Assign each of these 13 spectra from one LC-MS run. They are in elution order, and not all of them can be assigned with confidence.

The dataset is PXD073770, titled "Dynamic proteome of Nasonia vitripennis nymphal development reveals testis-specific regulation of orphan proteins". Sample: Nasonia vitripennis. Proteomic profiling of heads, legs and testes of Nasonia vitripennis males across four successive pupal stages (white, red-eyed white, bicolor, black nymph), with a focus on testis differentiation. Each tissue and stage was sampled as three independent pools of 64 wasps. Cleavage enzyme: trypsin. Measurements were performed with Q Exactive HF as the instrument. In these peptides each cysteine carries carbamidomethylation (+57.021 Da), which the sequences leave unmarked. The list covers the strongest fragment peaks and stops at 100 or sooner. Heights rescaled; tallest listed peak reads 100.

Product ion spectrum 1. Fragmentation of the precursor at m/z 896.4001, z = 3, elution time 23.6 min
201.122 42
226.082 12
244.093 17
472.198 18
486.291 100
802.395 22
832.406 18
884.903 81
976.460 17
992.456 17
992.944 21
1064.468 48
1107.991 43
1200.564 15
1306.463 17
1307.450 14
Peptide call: DLNESGSSQPAAAEESHSSPTQGANSK selected as M+1
Confidence: high
Stretches of unproven order: D1-E4, G6-S7, S8-Q9, P10-E15, S16-H17, P20-K27
Fragment assignments: 802.395 -> y_8 | 976.460 -> y_10 | 1200.564 -> y_12 | 884.903 -> y_18 2+ | 992.456 -> y_20 2+ | 1064.468 -> y_22 2+ | 1107.991 -> y_23 2+ | 472.198 -> b_4 | 201.122 -> a_2 | 226.082 -> internal-NE-H2O | 244.093 -> internal-NE

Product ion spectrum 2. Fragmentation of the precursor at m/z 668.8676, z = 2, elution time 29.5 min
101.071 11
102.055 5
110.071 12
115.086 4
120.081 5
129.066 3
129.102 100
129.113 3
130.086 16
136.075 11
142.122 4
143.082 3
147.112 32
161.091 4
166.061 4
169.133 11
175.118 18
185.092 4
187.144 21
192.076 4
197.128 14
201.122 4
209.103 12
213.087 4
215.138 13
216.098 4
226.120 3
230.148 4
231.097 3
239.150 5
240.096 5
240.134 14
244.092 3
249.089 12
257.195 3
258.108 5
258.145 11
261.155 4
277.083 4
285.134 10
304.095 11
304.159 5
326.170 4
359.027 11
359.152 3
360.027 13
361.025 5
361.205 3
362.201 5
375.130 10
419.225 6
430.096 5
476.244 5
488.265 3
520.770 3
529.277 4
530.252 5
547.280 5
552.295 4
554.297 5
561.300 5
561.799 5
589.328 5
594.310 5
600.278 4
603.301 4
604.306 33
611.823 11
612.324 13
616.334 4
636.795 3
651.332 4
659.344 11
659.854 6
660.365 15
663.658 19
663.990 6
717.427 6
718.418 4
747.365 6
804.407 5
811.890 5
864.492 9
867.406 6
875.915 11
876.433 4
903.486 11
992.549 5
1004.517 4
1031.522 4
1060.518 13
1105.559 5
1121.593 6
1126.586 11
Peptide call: LTEQFKINSQK selected as M+1
Confidence: very high
Stretches of unproven order: S9-Q10
Fragment assignments: 147.112 -> y_1 | 362.201 -> y_3 | 476.244 -> y_4 | 589.328 -> y_5 | 717.427 -> y_6 | 864.492 -> y_7 | 992.549 -> y_8 | 1121.593 -> y_9 | 561.300 -> y_9 2+ | 611.823 -> y_10 2+ | 215.138 -> b_2 | 129.102 -> y_1-H2O | 130.086 -> y_1-NH3 | 258.145 -> y_2-NH3 | 488.265 -> y_8-NH3 2+ | 552.295 -> y_9-H2O 2+ | 197.128 -> b_2-H2O | 326.170 -> b_3-H2O | 187.144 -> a_2 | 659.854 -> prec-NH3 2+ | 359.152 -> internal-TEQ | 101.071 -> Q immonium | 102.055 -> E immonium | 120.081 -> F immonium | 561.799 -> y_9 2+ M+1 | 612.324 -> y_10 2+ M+1

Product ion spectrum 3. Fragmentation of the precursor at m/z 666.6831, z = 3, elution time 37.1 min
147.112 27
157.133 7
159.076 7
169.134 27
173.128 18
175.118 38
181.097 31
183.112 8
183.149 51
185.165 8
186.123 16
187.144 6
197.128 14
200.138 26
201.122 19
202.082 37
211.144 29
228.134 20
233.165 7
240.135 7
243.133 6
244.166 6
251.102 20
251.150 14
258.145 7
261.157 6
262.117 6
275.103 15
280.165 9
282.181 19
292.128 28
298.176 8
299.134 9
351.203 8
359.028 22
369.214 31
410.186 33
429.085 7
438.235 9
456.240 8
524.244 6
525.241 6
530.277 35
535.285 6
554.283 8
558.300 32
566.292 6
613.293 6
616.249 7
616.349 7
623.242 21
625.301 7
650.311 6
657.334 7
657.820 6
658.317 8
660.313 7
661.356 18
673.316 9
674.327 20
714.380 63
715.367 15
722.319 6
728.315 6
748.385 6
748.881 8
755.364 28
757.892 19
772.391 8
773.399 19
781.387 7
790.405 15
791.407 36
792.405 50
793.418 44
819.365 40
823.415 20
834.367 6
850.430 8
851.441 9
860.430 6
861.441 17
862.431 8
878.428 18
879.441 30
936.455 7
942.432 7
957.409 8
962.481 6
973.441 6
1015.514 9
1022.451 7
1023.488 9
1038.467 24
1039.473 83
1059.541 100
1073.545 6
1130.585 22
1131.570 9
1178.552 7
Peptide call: SNPIASPSLAPTAESSPSKR selected as M+1
Confidence: very high
Protein's organism: Nasonia vitripennis; Stretches of unproven order: S1-N2, P7-L9, S15-K19
Fragment assignments: 175.118 -> y_1 | 661.356 -> y_6 | 790.405 -> y_7 | 861.441 -> y_8 | 962.481 -> y_9 | 1059.541 -> y_10 | 530.277 -> y_10 2+ | 1130.585 -> y_11 | 714.380 -> y_14 2+ | 757.892 -> y_15 2+ | 793.418 -> y_16 2+ | 202.082 -> b_2 | 299.134 -> b_3 | 772.391 -> y_7-H2O | 657.334 -> y_13-NH3 2+ | 748.881 -> y_15-H2O 2+ | 650.311 -> b_7-NH3 | 850.430 -> b_9-NH3 | 280.165 -> internal-PSL-H2O | 282.181 -> internal-PIA | 298.176 -> internal-PSL | 369.214 -> internal-PIAS | 773.399 -> y_7-H2O M+1 | 791.407 -> y_7 M+1

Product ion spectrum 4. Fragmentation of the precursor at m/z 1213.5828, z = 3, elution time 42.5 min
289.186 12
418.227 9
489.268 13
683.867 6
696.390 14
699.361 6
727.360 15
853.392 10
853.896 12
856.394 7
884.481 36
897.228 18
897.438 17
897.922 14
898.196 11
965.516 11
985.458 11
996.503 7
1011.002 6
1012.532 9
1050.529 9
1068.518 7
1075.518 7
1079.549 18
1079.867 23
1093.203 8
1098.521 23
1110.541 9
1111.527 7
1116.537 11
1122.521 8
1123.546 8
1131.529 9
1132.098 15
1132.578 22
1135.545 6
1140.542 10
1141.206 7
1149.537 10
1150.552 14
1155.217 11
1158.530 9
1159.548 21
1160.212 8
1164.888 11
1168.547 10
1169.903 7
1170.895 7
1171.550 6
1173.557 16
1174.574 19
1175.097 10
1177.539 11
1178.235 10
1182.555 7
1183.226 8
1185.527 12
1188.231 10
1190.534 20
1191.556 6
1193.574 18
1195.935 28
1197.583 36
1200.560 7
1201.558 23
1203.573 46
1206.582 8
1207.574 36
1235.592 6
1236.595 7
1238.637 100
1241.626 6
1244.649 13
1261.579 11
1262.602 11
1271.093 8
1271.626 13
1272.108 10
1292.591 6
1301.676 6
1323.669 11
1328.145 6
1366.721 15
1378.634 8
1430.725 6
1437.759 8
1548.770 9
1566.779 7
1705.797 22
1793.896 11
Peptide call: SADEPKVEELPKPQEVKDEAKPEQPANIAEAAK plus an iron(III) ion in place of three protons (+52.911 Da), site not determined
Confidence: low
Fragment assignments: 289.186 -> y_3 | 418.227 -> y_4 | 489.268 -> y_5 | 884.481 -> y_9 | 1012.532 -> y_10 | 1238.637 -> y_12 | 1366.721 -> y_13 | 683.867 -> y_13 2+ | 1437.759 -> y_14 | 1566.779 -> y_15 | 1158.530 -> y_21 2+ | 1271.093 -> y_23 2+ | 727.360 -> b_7 | 856.394 -> b_8 | 985.458 -> b_9 | 1098.521 -> b_10 | 1323.669 -> b_12 | 1548.770 -> b_14 | 699.361 -> y_7-NH3 | 1123.546 -> y_11-H2O | 1149.537 -> y_21-H2O 2+ | 1262.602 -> y_23-NH3 2+ | 1207.574 -> prec-H2O 3+ | 696.390 -> internal-PKVEEL

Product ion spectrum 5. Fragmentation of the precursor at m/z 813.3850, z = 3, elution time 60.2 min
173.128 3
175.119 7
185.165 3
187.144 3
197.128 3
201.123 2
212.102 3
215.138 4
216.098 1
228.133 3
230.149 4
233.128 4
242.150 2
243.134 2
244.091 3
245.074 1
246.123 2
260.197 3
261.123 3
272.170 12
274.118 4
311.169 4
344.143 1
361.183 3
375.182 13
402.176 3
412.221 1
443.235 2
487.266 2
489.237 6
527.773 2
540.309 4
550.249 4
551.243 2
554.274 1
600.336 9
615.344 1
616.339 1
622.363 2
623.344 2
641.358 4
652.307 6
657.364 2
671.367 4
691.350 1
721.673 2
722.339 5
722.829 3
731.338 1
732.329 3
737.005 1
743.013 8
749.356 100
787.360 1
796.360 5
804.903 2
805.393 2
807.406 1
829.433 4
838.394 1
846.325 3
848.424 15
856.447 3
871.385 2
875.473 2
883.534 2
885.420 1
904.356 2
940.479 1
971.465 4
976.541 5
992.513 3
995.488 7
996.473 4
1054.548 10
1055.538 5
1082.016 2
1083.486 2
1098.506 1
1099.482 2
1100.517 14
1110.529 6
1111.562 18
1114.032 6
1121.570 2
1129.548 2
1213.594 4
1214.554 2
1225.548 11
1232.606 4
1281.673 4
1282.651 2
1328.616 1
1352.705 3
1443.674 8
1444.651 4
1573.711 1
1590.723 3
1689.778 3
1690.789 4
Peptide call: KTPNVTSQDEIDDFVPYQGER
Confidence: very high
Protein's organism: Nasonia vitripennis; Stretches of unproven order: K1-T2, P3-V5, S7-Q8, G19-E20
Fragment assignments: 175.119 -> y_1 | 361.183 -> y_3 | 489.237 -> y_4 | 652.307 -> y_5 | 749.356 -> y_6 | 375.182 -> y_6 2+ | 848.424 -> y_7 | 995.488 -> y_8 | 1110.529 -> y_9 | 1225.548 -> y_10 | 737.005 -> y_19 3+ | 230.149 -> b_2 | 540.309 -> b_5 | 641.358 -> b_6 | 856.447 -> b_8 | 971.465 -> b_9 | 1100.517 -> b_10 | 1213.594 -> b_11 | 1328.616 -> b_12 | 1443.674 -> b_13 | 722.339 -> b_13 2+ | 1590.723 -> b_14 | 1689.778 -> b_15 | 731.338 -> y_6-H2O | 732.329 -> y_6-NH3 | 623.344 -> b_6-H2O | 1083.486 -> b_10-NH3 | 1573.711 -> b_14-NH3 | 787.360 -> b_14-NH3 2+ | 885.420 -> b_16-NH3 2+ | 173.128 -> internal-VT-CO | 197.128 -> internal-VP | 201.123 -> internal-VT | 212.102 -> internal-PN | 215.138 -> internal-EI-CO | 216.098 -> internal-SQ | 233.128 -> internal-PY-CO | 243.134 -> internal-EI | 244.091 -> internal-QD | 245.074 -> internal-DE | 261.123 -> internal-PY | 311.169 -> internal-PNV | 344.143 -> internal-IDD | 1690.789 -> b_15 M+1

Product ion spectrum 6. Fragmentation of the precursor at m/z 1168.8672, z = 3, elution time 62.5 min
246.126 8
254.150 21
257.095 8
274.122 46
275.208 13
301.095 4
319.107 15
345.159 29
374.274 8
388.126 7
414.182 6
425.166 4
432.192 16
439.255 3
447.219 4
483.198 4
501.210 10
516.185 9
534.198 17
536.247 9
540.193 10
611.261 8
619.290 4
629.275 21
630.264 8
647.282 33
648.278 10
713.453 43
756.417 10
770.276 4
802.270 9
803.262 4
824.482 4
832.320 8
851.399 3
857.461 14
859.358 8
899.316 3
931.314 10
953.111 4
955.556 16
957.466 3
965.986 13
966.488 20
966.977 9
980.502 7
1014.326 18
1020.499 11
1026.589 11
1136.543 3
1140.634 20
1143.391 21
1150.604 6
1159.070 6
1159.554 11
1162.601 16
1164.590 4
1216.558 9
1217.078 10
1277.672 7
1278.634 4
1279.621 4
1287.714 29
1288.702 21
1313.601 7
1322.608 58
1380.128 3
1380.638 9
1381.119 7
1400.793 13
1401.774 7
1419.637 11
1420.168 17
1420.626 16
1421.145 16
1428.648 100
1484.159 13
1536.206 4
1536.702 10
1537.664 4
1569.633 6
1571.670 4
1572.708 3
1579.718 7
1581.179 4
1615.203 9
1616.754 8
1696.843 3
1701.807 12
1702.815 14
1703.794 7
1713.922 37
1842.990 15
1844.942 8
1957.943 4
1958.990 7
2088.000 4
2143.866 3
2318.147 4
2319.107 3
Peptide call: ICASSQPDPDDTEEDEPSEIFNANQPEIVKK selected as M+2
Confidence: very high
Stretches of unproven order: I1-C2, S5-Q6, P9-D10, T12-D15, P17-E19, N24-Q25, P26-I28
Fragment assignments: 275.208 -> y_2 | 374.274 -> y_3 | 713.453 -> y_6 | 955.556 -> y_8 | 1026.589 -> y_9 | 1140.634 -> y_10 | 1287.714 -> y_11 | 1400.793 -> y_12 | 1713.922 -> y_15 | 857.461 -> y_15 2+ | 1842.990 -> y_16 | 1159.070 -> y_20 2+ | 1216.558 -> y_21 2+ | 1322.608 -> y_23 2+ | 1380.128 -> y_24 2+ | 1428.648 -> y_25 2+ | 1536.206 -> y_27 2+ | 1579.718 -> y_28 2+ | 274.122 -> b_2 | 345.159 -> b_3 | 432.192 -> b_4 | 647.282 -> b_6 | 859.358 -> b_8 | 824.482 -> y_7-NH3 | 756.417 -> y_13-H2O 2+ | 1313.601 -> y_23-H2O 2+ | 1419.637 -> y_25-H2O 2+ | 1484.159 -> y_26-NH3 2+ | 414.182 -> b_4-H2O | 501.210 -> b_5-H2O | 629.275 -> b_6-H2O | 630.264 -> b_6-NH3 | 246.126 -> a_2 | 619.290 -> a_6 | 301.095 -> internal-CAS-H2O | 319.107 -> internal-CAS | 425.166 -> internal-PDPD | 439.255 -> internal-PEIV | 540.193 -> internal-PDPDD | 1380.638 -> y_24 2+ M+1 | 1536.702 -> y_27 2+ M+1

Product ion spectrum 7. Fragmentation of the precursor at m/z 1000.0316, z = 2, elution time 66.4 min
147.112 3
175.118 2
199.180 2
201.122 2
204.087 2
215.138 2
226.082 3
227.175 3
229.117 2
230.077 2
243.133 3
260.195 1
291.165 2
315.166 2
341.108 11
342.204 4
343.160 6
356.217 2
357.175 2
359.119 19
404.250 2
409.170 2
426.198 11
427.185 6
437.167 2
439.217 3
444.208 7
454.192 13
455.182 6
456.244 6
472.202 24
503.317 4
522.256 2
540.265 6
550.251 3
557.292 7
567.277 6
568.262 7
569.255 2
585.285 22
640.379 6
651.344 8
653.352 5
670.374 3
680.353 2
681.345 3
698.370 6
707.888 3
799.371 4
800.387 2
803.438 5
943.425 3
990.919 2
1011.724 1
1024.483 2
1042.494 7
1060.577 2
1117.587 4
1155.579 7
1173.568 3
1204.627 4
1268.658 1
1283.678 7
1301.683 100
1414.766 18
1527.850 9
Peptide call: no reliable match

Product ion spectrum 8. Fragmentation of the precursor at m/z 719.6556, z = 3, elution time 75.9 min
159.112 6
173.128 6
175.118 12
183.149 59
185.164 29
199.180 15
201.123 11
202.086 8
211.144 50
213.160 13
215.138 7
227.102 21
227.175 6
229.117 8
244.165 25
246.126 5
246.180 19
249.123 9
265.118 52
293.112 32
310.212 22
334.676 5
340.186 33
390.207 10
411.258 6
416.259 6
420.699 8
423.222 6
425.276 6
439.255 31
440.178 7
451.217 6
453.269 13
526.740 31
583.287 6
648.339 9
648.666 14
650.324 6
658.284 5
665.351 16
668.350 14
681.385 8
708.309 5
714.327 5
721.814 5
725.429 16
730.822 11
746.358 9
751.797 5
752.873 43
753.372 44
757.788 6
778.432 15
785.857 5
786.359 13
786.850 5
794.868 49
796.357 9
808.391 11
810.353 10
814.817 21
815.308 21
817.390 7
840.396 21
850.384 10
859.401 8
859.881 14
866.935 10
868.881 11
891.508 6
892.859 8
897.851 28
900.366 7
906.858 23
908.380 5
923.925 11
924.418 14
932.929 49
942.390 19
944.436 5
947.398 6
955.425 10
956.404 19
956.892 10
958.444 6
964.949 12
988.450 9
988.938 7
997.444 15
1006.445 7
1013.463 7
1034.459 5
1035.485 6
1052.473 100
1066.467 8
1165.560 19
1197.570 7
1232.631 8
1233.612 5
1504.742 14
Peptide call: YEFEPYLQNYENPSVVK, carrying a calcium ion in place of two protons (+37.947 Da) at an undetermined site
Confidence: high
Fragment assignments: 246.180 -> y_2 | 173.128 -> y_3 2+ | 810.353 -> y_7 | 794.868 -> y_13 2+ | 859.401 -> y_14 2+ | 932.929 -> y_15 2+ | 997.444 -> y_16 2+ | 293.112 -> b_2 | 440.178 -> b_3 | 955.425 -> y_8-H2O | 956.404 -> y_8-NH3 | 785.857 -> y_13-H2O 2+ | 786.359 -> y_13-NH3 2+ | 850.384 -> y_14-H2O 2+ | 923.925 -> y_15-H2O 2+ | 988.450 -> y_16-H2O 2+ | 988.938 -> y_16-NH3 2+ | 924.418 -> b_7-H2O | 1052.473 -> b_8-H2O | 265.118 -> a_2

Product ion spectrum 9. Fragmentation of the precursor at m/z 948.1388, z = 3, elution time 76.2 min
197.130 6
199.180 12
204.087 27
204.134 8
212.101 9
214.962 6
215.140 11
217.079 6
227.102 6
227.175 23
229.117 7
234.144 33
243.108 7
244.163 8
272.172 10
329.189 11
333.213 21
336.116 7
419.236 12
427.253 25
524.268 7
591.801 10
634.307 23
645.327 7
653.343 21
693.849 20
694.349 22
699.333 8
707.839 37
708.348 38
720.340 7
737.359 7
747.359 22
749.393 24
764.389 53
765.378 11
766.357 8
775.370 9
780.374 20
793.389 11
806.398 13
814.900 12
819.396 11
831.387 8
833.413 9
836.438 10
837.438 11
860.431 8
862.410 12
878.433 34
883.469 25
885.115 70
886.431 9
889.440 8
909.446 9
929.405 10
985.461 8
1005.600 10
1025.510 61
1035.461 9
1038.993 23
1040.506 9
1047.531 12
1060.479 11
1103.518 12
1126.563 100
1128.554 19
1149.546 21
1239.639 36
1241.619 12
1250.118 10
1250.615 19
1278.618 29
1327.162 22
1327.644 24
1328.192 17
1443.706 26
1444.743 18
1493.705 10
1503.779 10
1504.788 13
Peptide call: GMPGPNNTRVPNYGFITFEDTTVVSK selected as M+1
Confidence: high
Stretches of unproven order: G1-M2, P5-V10, P11-Y13, D20-V23, S25-K26
Fragment assignments: 234.144 -> y_2 | 333.213 -> y_3 | 749.393 -> y_7 | 878.433 -> y_8 | 1025.510 -> y_9 | 1126.563 -> y_10 | 1239.639 -> y_11 | 693.849 -> y_12 2+ | 1443.706 -> y_13 | 909.446 -> y_16 2+ | 1250.118 -> y_22 2+ | 1278.618 -> y_23 2+ | 1327.162 -> y_24 2+ | 860.431 -> y_8-H2O | 1241.619 -> y_22-NH3 2+ | 1103.518 -> b_11-H2O | 694.349 -> y_12 2+ M+1 | 1250.615 -> y_22 2+ M+1

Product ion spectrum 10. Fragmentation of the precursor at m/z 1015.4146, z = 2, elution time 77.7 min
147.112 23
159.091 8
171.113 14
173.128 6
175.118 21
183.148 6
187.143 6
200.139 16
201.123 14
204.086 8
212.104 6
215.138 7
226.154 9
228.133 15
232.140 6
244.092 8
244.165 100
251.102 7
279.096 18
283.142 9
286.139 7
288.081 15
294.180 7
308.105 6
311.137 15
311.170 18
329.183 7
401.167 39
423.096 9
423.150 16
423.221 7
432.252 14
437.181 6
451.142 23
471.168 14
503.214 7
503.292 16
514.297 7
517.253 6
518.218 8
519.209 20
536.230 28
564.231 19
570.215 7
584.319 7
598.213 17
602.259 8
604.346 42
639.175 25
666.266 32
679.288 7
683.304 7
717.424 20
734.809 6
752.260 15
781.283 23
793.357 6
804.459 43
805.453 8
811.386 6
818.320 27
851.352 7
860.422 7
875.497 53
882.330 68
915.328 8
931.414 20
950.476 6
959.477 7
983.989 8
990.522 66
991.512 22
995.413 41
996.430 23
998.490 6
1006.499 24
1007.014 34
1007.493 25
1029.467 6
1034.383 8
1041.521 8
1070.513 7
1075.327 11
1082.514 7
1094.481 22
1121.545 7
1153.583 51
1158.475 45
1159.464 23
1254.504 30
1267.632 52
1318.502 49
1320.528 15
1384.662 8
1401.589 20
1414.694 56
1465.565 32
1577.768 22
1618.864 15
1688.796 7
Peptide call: IGDDYFCYITDCM[Oxidation]DPK selected as M+1
Confidence: very high
Protein's organism: Nasonia vitripennis; Stretches of unproven order: I1-G2, C12-D14
Fragment assignments: 147.112 -> y_1 | 244.165 -> y_2 | 666.266 -> y_5 | 781.283 -> y_6 | 882.330 -> y_7 | 995.413 -> y_8 | 1158.475 -> y_9 | 1318.502 -> y_10 | 1465.565 -> y_11 | 171.113 -> b_2 | 286.139 -> b_3 | 401.167 -> b_4 | 564.231 -> b_5 | 1034.383 -> b_8 | 226.154 -> y_2-H2O | 602.259 -> y_5-CH4SO | 931.414 -> y_8-CH4SO | 1094.481 -> y_9-CH4SO | 1254.504 -> y_10-CH4SO | 536.230 -> a_5 | 288.081 -> internal-GDD | 423.096 -> internal-DCM[Oxidation] | 437.181 -> internal-CYI | 451.142 -> internal-GDDY | 471.168 -> internal-YFC

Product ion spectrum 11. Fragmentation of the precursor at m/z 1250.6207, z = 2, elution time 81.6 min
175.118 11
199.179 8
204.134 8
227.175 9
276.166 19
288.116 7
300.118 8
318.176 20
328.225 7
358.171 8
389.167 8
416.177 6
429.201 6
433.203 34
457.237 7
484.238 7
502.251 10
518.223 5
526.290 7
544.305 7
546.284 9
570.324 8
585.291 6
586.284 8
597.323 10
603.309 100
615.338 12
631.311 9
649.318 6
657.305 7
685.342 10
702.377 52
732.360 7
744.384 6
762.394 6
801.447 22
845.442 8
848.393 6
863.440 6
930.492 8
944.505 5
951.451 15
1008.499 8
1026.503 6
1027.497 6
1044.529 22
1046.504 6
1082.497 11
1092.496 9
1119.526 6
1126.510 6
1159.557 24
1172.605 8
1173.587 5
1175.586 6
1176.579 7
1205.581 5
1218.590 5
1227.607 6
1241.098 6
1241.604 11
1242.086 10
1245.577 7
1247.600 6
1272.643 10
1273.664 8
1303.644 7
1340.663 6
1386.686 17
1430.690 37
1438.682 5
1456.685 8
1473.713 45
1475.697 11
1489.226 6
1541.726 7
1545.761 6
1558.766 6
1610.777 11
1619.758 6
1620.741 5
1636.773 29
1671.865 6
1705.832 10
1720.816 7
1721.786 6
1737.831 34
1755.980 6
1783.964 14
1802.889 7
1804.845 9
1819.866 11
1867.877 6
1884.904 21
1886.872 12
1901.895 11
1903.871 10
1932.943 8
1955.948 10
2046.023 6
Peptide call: LLTSEAFTYSNLDNEVVGLDNGK selected as M+1
Confidence: very high
Protein's organism: Nasonia vitripennis; Stretches of unproven order: S4-E5, G22-K23
Fragment assignments: 204.134 -> y_2 | 318.176 -> y_3 | 433.203 -> y_4 | 546.284 -> y_5 | 603.309 -> y_6 | 702.377 -> y_7 | 801.447 -> y_8 | 930.492 -> y_9 | 1044.529 -> y_10 | 1159.557 -> y_11 | 1272.643 -> y_12 | 1386.686 -> y_13 | 1473.713 -> y_14 | 1636.773 -> y_15 | 1737.831 -> y_16 | 1884.904 -> y_17 | 1955.948 -> y_18 | 227.175 -> b_2 | 328.225 -> b_3 | 544.305 -> b_5 | 615.338 -> b_6 | 762.394 -> b_7 | 863.440 -> b_8 | 1026.503 -> b_9 | 1227.607 -> b_11 | 1340.663 -> b_12 | 416.177 -> y_4-NH3 | 585.291 -> y_6-H2O | 586.284 -> y_6-NH3 | 685.342 -> y_7-NH3 | 1027.497 -> y_10-NH3 | 1456.685 -> y_14-NH3 | 1619.758 -> y_15-NH3 | 1720.816 -> y_16-NH3 | 1867.877 -> y_17-NH3 | 526.290 -> b_5-H2O | 597.323 -> b_6-H2O | 744.384 -> b_7-H2O | 845.442 -> b_8-H2O | 1008.499 -> b_9-H2O | 1438.682 -> b_13-NH3 | 199.179 -> a_2 | 1241.098 -> prec-H2O 2+ | 1241.604 -> prec-NH3 2+ | 288.116 -> internal-SEA | 389.167 -> internal-TSEA

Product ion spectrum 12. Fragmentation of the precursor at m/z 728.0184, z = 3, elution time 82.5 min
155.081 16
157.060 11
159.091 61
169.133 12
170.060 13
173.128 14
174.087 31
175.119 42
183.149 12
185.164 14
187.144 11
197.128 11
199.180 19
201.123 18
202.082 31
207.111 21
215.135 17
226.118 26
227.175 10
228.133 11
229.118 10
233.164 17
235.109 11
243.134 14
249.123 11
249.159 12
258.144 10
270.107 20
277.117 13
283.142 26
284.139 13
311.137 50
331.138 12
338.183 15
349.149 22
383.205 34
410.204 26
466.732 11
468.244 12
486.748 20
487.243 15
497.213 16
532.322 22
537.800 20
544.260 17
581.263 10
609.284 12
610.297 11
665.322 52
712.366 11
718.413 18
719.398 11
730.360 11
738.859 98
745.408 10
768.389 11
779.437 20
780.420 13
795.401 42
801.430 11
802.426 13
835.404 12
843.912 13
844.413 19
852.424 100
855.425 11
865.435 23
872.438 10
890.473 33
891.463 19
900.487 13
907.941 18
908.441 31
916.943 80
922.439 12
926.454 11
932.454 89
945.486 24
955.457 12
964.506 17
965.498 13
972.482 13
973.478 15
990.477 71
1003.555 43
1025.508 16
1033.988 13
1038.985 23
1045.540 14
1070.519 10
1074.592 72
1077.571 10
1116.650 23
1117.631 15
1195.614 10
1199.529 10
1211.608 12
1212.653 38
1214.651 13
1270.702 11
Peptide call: NSFENLFLEDTERFYTR selected as M+1
Confidence: very high
Stretches of unproven order: L8-E9, T11-T16
Fragment assignments: 175.119 -> y_1 | 972.482 -> y_7 | 486.748 -> y_7 2+ | 544.260 -> y_8 2+ | 665.322 -> y_10 2+ | 738.859 -> y_11 2+ | 795.401 -> y_12 2+ | 852.424 -> y_13 2+ | 916.943 -> y_14 2+ | 990.477 -> y_15 2+ | 1033.988 -> y_16 2+ | 202.082 -> b_2 | 349.149 -> b_3 | 955.457 -> y_7-NH3 | 1199.529 -> y_9-NH3 | 843.912 -> y_13-NH3 2+ | 907.941 -> y_14-H2O 2+ | 331.138 -> b_3-H2O | 174.087 -> a_2 | 844.413 -> y_13-NH3 2+ M+1 | 908.441 -> y_14-H2O 2+ M+1 | 973.478 -> y_7 M+1

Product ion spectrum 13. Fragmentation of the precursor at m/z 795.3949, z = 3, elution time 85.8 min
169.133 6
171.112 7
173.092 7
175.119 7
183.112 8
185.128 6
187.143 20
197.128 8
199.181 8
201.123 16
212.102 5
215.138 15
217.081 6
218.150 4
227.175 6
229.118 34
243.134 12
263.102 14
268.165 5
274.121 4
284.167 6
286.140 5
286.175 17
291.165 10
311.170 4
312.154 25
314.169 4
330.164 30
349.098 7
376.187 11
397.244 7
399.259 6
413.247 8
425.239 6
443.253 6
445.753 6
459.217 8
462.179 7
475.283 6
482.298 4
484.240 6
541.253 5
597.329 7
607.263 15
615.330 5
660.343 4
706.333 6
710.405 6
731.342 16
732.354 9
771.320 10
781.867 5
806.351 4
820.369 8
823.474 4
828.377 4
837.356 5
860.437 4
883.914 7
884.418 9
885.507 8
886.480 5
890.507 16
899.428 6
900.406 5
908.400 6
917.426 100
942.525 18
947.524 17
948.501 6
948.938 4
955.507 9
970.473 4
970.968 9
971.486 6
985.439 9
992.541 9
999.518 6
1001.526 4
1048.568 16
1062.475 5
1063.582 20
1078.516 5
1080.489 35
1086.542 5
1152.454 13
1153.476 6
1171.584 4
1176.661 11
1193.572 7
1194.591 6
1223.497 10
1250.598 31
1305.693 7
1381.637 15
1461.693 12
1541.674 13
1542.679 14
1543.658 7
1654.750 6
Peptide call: LDTITALLCMGLYPNVCYHK selected as M+2
Confidence: very high
Stretches of unproven order: L1-D2, T5-A6, C17-Y18, H19-K20
Fragment assignments: 284.167 -> y_2 | 607.263 -> y_4 | 706.333 -> y_5 | 820.369 -> y_6 | 917.426 -> y_7 | 459.217 -> y_7 2+ | 1080.489 -> y_8 | 1193.572 -> y_9 | 1250.598 -> y_10 | 1381.637 -> y_11 | 1541.674 -> y_12 | 1654.750 -> y_13 | 884.418 -> y_14 2+ | 970.473 -> y_16 2+ | 229.118 -> b_2 | 330.164 -> b_3 | 443.253 -> b_4 | 615.330 -> b_6 | 1001.526 -> b_9 | 900.406 -> y_7-NH3 | 312.154 -> b_3-H2O | 425.239 -> b_4-H2O | 597.329 -> b_6-H2O | 710.405 -> b_7-H2O | 1171.584 -> b_11-H2O | 201.123 -> a_2 | 171.112 -> internal-GL | 173.092 -> internal-TA | 185.128 -> internal-AL | 187.143 -> internal-TI-CO | 197.128 -> internal-TI-H2O | 199.181 -> internal-LL-CO | 212.102 -> internal-PN | 215.138 -> internal-TI | 217.081 -> internal-DT | 227.175 -> internal-LL | 268.165 -> internal-ITA-H2O | 274.121 -> internal-LC | 286.175 -> internal-ITA | 311.170 -> internal-PNV | 349.098 -> internal-CMG | 399.259 -> internal-ITAL | 462.179 -> internal-LCMG | 771.320 -> internal-PNVCYH | 970.968 -> y_16 2+ M+1 | 1542.679 -> y_12 M+1